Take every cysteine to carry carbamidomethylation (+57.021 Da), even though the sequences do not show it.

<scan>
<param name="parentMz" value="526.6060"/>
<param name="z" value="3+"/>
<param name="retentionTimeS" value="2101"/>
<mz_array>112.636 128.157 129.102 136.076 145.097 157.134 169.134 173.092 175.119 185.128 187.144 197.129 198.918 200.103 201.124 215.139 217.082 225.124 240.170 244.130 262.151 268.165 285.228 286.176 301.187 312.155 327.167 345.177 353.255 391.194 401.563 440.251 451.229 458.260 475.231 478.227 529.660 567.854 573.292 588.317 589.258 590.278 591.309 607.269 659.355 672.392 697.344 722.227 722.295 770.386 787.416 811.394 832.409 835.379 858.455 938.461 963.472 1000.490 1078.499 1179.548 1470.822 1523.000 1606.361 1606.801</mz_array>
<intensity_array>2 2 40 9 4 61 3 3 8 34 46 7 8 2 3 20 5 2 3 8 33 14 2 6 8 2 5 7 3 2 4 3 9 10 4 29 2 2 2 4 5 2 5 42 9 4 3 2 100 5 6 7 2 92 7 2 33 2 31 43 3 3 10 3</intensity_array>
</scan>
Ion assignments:
- y1 +R, 175.119
- y2 +S, 262.151
- y3 +E, 391.194
- y4 +S, 478.227
- y5 +E, 607.269
- y6 +D, 722.295
- y7 +I, 835.379
- y8 +K, 963.472
- y9 +D, 1078.499
- y10 +T, 1179.548
- y10++, 590.278
- y12++ +TL, 697.344
- b2 +IA, 185.128
- b3 +T, 286.176
- y5-H2O, 589.258
- b3-H2O, 268.165
- a2, 157.134
- internal AT-CO, 145.097
- internal AT, 173.092
- internal TL-CO, 187.144
- internal TL-H2O, 197.129
- internal TL, 215.139
- internal TD, 217.082
- internal DK, 244.130
- internal TDK-H2O, 327.167
- internal TDK, 345.177
- internal LTDK, 458.260
Leading candidate: IATLTDKIDESESR (firm)
Modifications: none | Elemental formula: C65H112N18O27 | Monoisotopic mass: 1576.7944 Da | Precursor error: +1.1 ppm | Bond coverage: 12 of 13 | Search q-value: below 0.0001 | Source protein: Kinesin heavy chain (A0A3Q0KBF8) | Protein positions: 671-684 | Protein's organism: Schistosoma mansoni | Order taken from the database: I1-A2

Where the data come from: The analysed material came from Schistosoma mansoni. Sample conditions: material: esophageal fragment; time: adult, 45 days after mouse infection. Digestion protease: trypsin.